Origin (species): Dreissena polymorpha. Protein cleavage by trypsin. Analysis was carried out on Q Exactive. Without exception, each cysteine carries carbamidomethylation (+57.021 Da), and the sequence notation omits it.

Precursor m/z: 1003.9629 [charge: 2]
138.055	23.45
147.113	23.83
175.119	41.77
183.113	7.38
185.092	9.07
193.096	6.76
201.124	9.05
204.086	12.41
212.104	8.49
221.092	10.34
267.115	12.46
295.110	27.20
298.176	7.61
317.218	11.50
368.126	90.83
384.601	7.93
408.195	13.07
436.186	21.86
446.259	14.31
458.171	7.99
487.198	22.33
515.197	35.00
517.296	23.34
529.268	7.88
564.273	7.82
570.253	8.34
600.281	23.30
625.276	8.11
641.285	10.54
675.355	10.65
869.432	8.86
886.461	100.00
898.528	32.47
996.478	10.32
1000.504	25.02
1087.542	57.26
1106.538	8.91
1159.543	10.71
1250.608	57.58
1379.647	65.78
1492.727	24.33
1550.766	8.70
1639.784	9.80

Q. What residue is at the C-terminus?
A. K, that is, lysine.

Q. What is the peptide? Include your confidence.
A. GYM(ox)FIEYSNPNSAAEAVK
Match probability: 0.99
Could also be: none in contention

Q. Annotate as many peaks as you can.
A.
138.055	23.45 ?
147.113	23.83 y1
175.119	41.77 ?
183.113	7.38 ?
185.092	9.07 ?
193.096	6.76 a2
201.124	9.05 ?
204.086	12.41 ?
212.104	8.49 int(NP)
221.092	10.34 b2
267.115	12.46 int(M(ox)F-CO)
295.110	27.20 int(M(ox)F)
298.176	7.61 ?
317.218	11.50 y3
368.126	90.83 b3
384.601	7.93 ?
408.195	13.07 int(M(ox)FI)
436.186	21.86 ?
446.259	14.31 y4
458.171	7.99 int(YM(ox)F)
487.198	22.33 a4
515.197	35.00 b4
517.296	23.34 y5
529.268	7.88 ?
564.273	7.82 ?
570.253	8.34 int(PNSAAE)
600.281	23.30 ?
625.276	8.11 ?
641.285	10.54 ?
675.355	10.65 y7
869.432	8.86 y9-NH3
886.461	100.00 y9
898.528	32.47 ?
996.478	10.32 ?
1000.504	25.02 y10
1087.542	57.26 y11
1106.538	8.91 ?
1159.543	10.71 ?
1250.608	57.58 y12
1379.647	65.78 y13
1492.727	24.33 y14
1550.766	8.70 ?
1639.784	9.80 y15

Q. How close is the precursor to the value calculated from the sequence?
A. The calculated m/z is 1003.9618, so the error is +1.0 ppm.